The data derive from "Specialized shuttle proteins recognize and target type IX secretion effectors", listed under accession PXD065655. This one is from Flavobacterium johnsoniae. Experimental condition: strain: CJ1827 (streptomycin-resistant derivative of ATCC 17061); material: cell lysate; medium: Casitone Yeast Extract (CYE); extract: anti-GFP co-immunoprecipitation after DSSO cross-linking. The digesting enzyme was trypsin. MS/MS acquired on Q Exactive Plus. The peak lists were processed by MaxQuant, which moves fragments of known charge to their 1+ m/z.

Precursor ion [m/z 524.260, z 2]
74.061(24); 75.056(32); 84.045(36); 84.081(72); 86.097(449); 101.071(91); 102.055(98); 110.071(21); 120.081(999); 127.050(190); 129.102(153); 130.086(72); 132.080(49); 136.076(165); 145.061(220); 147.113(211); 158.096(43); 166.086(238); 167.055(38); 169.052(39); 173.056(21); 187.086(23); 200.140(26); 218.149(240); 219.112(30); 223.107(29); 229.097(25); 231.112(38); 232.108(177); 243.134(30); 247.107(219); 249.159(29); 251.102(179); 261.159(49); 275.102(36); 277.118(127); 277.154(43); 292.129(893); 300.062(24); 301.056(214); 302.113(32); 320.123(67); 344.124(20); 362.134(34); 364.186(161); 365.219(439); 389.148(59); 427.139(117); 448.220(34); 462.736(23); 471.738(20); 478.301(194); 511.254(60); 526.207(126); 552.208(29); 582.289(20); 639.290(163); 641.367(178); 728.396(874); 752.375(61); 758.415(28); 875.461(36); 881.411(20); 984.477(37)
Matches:
1. D[Carbamidomethyl]FSYIFAK - 50%
2. [Carbamidomethyl]-DFSYIFAK - 40%
Neutral mass: 1046.505 Da
Labelled peaks (best match): {"147.113": "y1", "218.149": "y2", "365.219": "y3", "478.301": "y4", "641.367": "y5", "728.396": "y6", "875.461": "y7", "320.123": "b2", "129.102": "y1-H2O", "130.086": "y1-NH3", "200.140": "y2-H2O", "302.113": "b2-H2O", "389.148": "b3-H2O", "552.208": "b4-H2O", "145.061": "a1", "292.129": "a2", "219.112": "int(FA)", "223.107": "int(SY-CO)", "249.159": "int(YI-CO)", "251.102": "int(SY)", "261.159": "int(IF)", "277.154": "int(YI)", "364.186": "int(SYI)", "511.254": "int(FSYI)", "84.081": "imm(K-NH3)", "86.097": "imm(L/I)", "120.081": "imm(F)", "136.076": "imm(Y)"}